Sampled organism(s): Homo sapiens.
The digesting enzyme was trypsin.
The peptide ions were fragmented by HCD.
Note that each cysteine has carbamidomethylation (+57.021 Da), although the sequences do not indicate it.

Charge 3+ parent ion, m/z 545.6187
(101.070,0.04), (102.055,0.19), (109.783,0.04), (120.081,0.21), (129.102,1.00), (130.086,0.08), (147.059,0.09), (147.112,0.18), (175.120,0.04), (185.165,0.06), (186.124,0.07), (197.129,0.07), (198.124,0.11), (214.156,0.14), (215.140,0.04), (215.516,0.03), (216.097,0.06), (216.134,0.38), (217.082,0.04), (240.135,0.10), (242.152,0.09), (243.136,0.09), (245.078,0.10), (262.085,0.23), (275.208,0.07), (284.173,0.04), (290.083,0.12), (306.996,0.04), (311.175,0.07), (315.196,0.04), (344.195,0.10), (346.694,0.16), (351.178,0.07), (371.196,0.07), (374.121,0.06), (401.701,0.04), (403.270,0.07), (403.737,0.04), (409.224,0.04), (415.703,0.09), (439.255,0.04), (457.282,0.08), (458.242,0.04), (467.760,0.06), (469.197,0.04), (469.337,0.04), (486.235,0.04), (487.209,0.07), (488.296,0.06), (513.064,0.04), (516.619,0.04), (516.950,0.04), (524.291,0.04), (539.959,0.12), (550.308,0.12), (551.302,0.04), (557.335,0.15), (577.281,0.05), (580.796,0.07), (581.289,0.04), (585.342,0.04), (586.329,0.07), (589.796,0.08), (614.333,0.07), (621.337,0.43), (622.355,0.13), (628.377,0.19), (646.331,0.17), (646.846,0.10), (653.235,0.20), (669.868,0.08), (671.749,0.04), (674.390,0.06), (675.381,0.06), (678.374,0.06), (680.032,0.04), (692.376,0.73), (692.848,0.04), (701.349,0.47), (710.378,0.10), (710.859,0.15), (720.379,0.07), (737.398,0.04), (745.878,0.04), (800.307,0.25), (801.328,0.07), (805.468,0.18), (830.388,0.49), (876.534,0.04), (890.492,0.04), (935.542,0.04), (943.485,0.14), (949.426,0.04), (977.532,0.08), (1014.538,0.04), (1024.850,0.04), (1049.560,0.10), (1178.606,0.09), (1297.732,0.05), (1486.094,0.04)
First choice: SKQLEDELAAM[Oxidation]QKK
Confidence: 99%
Chemical formula: C68H119N19O25S; Taxon: Homo sapiens; Observed mass: 1633.834 Da; Order not shown by the fragments: S1-K2
Peak assignments: [(101.070, "imm. Q"), (102.055, "imm. E"), (129.102, "y1-H2O"), (130.086, "y1-NH3"), (147.112, "y1"), (198.124, "b2-H2O"), (214.156, "int(QL-CO)"), (215.140, "int(LE-CO)"), (216.134, "b2"), (217.082, "int(ED-CO)"), (242.152, "int(QL)"), (243.136, "int(LE)"), (245.078, "int(ED)"), (275.208, "y2"), (311.175, "y5++"), (344.195, "b3"), (346.694, "y6++"), (351.178, "b6++"), (371.196, "int(QLE)"), (374.121, "int(EDE)"), (403.270, "y3"), (415.703, "b7++"), (457.282, "b4"), (467.760, "y8++"), (487.209, "int(LEDE)"), (524.291, "prec-CH4SO+++"), (550.308, "y4"), (580.796, "y10-H2O++"), (581.289, "y10-NH3++"), (586.329, "b5"), (589.796, "y10++"), (614.333, "y11-CH4SO++"), (621.337, "y5"), (646.331, "y11++"), (692.376, "y6"), (701.349, "b6"), (710.378, "y12++"), (805.468, "y7"), (830.388, "b7"), (943.485, "b8")]